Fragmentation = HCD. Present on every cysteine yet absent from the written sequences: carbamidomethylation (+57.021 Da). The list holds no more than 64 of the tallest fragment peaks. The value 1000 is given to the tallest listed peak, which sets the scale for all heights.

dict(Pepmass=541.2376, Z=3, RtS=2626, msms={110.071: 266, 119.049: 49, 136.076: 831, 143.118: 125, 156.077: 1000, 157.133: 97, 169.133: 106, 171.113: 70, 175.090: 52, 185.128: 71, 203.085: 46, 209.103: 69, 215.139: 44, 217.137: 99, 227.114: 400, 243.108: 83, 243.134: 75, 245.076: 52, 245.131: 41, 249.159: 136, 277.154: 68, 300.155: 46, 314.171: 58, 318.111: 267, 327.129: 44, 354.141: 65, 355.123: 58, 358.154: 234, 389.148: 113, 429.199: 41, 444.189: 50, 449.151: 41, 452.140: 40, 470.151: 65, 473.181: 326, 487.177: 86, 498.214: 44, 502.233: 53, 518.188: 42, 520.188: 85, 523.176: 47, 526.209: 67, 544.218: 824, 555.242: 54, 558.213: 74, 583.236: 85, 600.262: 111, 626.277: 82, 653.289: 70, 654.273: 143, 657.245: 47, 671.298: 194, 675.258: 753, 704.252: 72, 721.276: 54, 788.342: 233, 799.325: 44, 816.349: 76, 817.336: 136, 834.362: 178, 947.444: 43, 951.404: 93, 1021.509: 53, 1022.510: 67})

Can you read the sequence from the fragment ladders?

The precursor at m/z 541.2376, charge 3+, has a neutral mass of 1620.691 Da.

We read the y series from the C-terminus, starting from water plus a proton (19.018):
y1 156.077: +137.059 = H
y2 227.114: +71.037 = A
y3 358.154: +131.040 = M
y4 473.181: +115.027 = D
y5 544.218: +71.037 = A
y6 675.258: +131.040 = M
y7 788.342: +113.084 = L/I
y8 951.404: +163.062 = Y
Going from the last y ion to the whole peptide (MH+): 670.29 = a stretch that the mass alone does not identify

b ladder as read from the N-terminus, with a proton (1.007) as the base:
b2 185.128: +184.121 = a mass that would fit A + L/I
b3 300.155: +115.027 = D
b4 429.199: +129.044 = E
b6 600.262: +171.063 = a mass that would fit G + N
b7 671.298: +71.036 = A
b8 834.362: +163.064 = Y
b9 947.444: +113.082 = L/I

Partial sequence: {184.121}DE{171.063}AYLMADMAH. Each L may be isoleucine.

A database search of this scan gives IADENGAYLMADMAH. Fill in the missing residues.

IA weighs 184.121, for the gap of 184.121.
NG weighs 171.064, for the gap of 171.063.
Its calculated mass is 1620.691 Da, and the precursor gives 1620.691.

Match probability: 0.99
Fragment annotation: 156.077: y1, 227.114: y2, 358.154: y3, 473.181: y4, 544.218: y5, 675.258: y6, 788.342: y7, 951.404: y8, 185.128: b2, 300.155: b3, 429.199: b4, 600.262: b6, 671.298: b7, 834.362: b8, 947.444: b9, 209.103: y2-18, 657.245: y6-18, 526.209: b5-17, 583.236: b6-17, 653.289: b7-18, 654.273: b7-17, 816.349: b8-18, 817.336: b8-17, 157.133: a2, 175.090: int MA-28, 203.085: int MA, 217.137: int LM-28, 243.108: int NGA, 245.076: int DE, 245.131: int LM, 249.159: int YL-28, 277.154: int YL, 318.111: int MAD, 389.148: int ADMA, 449.151: int MADM, 110.071: imm(H), 136.076: imm(Y)